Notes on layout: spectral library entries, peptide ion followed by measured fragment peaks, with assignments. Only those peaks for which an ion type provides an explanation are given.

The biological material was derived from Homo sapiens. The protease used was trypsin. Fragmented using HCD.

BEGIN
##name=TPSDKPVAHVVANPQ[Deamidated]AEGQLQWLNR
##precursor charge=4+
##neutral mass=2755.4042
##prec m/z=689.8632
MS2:
(159.092 10) immonium W
(171.113 5) a2
(175.120 14) y1
(186.088 11) AN internal
(199.109 9) b2
(201.088 10) Q[Deamidated]A internal
(227.103 10) PQ[Deamidated] internal
(242.151 8) QL internal
(272.136 5) y2-NH3
(289.163 27) y2
(298.142 7) PQ[Deamidated]A internal
(401.168 5) b4
(402.247 28) y3
(467.246 13) b9^2+
(471.923 8) b14^3+
(472.257 9) b14^3+ M+1
(514.938 6) b15^3+
(516.781 20) b10^2+
(529.268 5) b5
(566.314 17) b11^2+
(588.328 49) y4
(601.834 21) b12^2+
(649.852 5) b13-H2O^2+
(650.348 7) b13-NH3^2+
(658.854 100) b13^2+
(698.372 4) b14-H2O^2+
(699.363 11) y5-NH3
(716.387 52) y5
(771.908 25) b15^2+
(796.419 4) b8
(807.425 16) b16^2+
(829.471 35) y6
(871.942 10) b17^2+
(900.461 6) b18^2+
(957.536 11) y7
(964.491 15) b19^2+
(997.522 5) y8-NH3
(1014.548 26) y8
(1032.549 6) b10
(1126.574 5) y9-NH3
(1143.598 12) y9
(1202.649 4) b12
(1203.657 5) b12 M+1
(1214.633 18) y10
(1316.700 10) b13
END
Match probability: 95%

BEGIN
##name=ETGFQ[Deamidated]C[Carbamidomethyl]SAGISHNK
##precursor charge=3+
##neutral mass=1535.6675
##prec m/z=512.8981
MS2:
(110.072 13) immonium H
(120.082 100) immonium F
(129.103 10) y1-H2O
(147.113 6) y1
(177.103 47) GF-CO internal
(203.104 11) a2
(205.098 11) GF internal
(213.088 15) b2-H2O
(225.099 8) SH internal
(231.098 5) b2
(261.157 27) y2
(262.087 6) Q[Deamidated]C[Carbamidomethyl]-CO internal
(290.082 5) Q[Deamidated]C[Carbamidomethyl] internal
(328.182 11) y6^2+
(363.701 8) y7^2+
(398.217 17) y3
(407.218 10) y8^2+
(417.180 11) b4-H2O
(468.224 5) y4-NH3
(478.718 5) y9-NH3^2+
(485.250 63) y4
(542.748 41) y10-H2O^2+
(543.242 75) y10-NH3^2+
(551.754 14) y10^2+
(598.334 12) y5
(625.287 11) y11^2+
(638.331 6) y6-NH3
(645.289 4) y12-NH3^2+
(653.798 15) y12^2+
(655.356 51) y6
(726.394 25) y7
(813.426 26) y8
(1085.483 4) y10-NH3
END
Match probability: 99%

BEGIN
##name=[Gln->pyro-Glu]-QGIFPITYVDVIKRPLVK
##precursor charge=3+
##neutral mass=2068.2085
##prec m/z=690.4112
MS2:
(120.081 94) immonium F
(129.102 6) y1-H2O
(136.076 7) immonium Y
(147.113 5) y1
(183.149 22) PI-CO internal
(185.165 17) VI-CO internal
(211.145 9) PI internal
(213.160 6) VI internal
(215.140 5) IT internal
(217.134 10) FP-CO internal
(245.129 7) FP internal
(254.151 11) a3
(282.147 7) b3
(312.194 9) PIT internal
(401.218 7) a4
(429.209 7) b4
(456.315 3) y4
(534.352 3) y9^2+
(596.699 3) y15^3+
(612.417 3) y5
(665.419 8) y11^2+
(715.940 47) y12^2+
(740.512 6) y6
(772.483 21) y13^2+
(812.009 7) y14-H2O^2+
(821.009 100) y14^2+
(853.595 7) y7
(894.538 6) y15^2+
(985.500 12) b9-NH3
(1067.712 10) y9
(1166.755 6) y10
END
Match probability: 99%